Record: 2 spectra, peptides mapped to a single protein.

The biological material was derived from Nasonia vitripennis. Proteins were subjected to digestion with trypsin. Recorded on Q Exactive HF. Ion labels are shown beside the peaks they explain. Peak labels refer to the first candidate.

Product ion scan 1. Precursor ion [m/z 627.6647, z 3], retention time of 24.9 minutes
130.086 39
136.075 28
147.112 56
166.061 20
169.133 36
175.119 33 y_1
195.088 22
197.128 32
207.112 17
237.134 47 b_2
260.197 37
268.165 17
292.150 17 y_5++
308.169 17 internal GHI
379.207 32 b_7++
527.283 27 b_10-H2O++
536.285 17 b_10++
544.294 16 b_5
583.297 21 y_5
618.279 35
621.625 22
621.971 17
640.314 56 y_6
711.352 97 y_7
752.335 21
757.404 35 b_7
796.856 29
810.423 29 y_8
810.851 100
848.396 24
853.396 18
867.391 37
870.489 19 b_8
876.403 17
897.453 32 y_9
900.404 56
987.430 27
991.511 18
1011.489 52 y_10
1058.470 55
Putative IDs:
1. VHGHIVNINSVAGHEAAR (almost certain, 99%)

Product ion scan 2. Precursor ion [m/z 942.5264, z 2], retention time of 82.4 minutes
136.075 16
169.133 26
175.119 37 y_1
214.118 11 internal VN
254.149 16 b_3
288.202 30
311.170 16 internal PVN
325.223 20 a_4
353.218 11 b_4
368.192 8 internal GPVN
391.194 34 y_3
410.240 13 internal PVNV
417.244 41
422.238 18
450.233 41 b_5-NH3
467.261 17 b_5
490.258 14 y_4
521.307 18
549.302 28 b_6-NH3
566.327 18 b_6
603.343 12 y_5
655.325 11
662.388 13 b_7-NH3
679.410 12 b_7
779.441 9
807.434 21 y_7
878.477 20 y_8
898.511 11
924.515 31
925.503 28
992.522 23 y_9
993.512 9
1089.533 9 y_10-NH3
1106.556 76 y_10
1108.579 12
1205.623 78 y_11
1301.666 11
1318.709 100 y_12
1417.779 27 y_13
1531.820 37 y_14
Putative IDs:
1. VGPVNVLVNNAGFLVSER (highly likely, 90%)

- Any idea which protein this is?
  Uncharacterized protein (A0A7M7GA16).

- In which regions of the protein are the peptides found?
  VGPVNVLVNNAGFLVSER (114-131), VHGHIVNINSVAGHEAAR (167-184).

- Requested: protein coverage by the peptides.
  The peptides include 36 of the 286 residues of the protein (13%).